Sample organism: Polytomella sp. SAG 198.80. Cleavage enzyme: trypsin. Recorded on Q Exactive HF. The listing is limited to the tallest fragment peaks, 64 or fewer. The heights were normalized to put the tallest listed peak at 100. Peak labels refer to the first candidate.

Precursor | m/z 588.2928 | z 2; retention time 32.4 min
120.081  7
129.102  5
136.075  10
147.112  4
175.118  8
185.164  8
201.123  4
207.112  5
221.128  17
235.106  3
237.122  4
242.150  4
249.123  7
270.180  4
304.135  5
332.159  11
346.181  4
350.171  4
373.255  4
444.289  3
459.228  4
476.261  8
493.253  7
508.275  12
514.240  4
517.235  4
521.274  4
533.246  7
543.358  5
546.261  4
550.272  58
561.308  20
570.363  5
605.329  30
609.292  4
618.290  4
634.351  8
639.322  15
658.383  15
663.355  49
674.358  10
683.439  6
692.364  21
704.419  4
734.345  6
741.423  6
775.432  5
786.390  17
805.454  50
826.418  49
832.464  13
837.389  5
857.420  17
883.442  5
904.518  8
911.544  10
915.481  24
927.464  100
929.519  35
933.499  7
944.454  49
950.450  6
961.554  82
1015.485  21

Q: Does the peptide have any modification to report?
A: None.

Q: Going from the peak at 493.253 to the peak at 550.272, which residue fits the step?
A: Observed difference: 57.019. Matching residue: glycine (G). Residue mass: 57.021.

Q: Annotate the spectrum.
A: 175.12 y1 +R; 346.18 y4 +GGG; 493.25 y5 +F; 550.27 y6 +G; 663.36 y7 +I; 826.42 y8 +Y; 927.46 y9 +T; 249.12 b2 +TF; 350.17 b3 +T; 944.45 b9; 533.25 y6-NH3; 332.16 b3-H2O; 221.13 a2; 120.08 immonium F; 136.08 immonium Y

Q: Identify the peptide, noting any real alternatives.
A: TFTYIGFGGGR 0.99
Probable co-eluting peptide: AGIQLSPDFVK/2 at m/z 587.83, with 147.11 y1; 242.15 b3; 508.28 y4; 605.33 y5; 692.36 y6; 933.50 y8